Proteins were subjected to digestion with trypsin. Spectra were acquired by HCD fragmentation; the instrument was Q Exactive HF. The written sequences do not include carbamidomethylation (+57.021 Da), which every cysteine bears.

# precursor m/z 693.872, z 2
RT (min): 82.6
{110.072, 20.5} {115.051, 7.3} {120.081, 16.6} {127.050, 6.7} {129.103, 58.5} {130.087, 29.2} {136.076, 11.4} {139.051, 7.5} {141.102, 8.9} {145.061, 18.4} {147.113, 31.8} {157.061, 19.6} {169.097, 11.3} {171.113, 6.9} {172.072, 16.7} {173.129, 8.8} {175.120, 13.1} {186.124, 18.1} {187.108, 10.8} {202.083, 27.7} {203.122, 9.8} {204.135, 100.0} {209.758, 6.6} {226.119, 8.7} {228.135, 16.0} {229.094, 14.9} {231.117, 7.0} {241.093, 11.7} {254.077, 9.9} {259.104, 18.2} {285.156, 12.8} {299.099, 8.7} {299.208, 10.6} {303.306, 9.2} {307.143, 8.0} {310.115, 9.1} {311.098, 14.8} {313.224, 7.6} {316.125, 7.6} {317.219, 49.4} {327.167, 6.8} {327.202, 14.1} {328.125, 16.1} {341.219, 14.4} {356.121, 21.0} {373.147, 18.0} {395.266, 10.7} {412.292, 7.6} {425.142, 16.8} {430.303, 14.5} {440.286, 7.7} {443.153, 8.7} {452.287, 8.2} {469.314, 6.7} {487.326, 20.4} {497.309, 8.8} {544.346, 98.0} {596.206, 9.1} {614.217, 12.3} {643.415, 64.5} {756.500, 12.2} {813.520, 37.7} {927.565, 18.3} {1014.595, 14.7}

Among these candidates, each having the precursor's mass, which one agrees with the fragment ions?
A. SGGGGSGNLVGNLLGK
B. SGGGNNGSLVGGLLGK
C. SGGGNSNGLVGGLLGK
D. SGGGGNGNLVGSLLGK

C

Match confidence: very strong, 99%
Peak labels:
147.11  y1
204.14  y2
317.22  y3
430.30  y4
487.33  y5
544.35  y6
643.42  y7
756.50  y8
813.52  y9
927.57  y10
1014.60  y11
145.06  b2
202.08  b3
259.10  b4
373.15  b5
129.10  y1-H2O
130.09  y1-NH3
186.12  y2-H2O
187.11  y2-NH3
299.21  y3-H2O
412.29  y4-H2O
127.05  b2-H2O
241.09  b4-H2O
356.12  b5-NH3
443.15  b6-NH3
614.22  b8-NH3
115.05  int. GG
171.11  int. GL
172.07  int. GN
228.14  int. GGL
229.09  int. GGN
285.16  int. NGL
316.13  int. NSN
327.20  int. GLVG
341.22  int. GGLL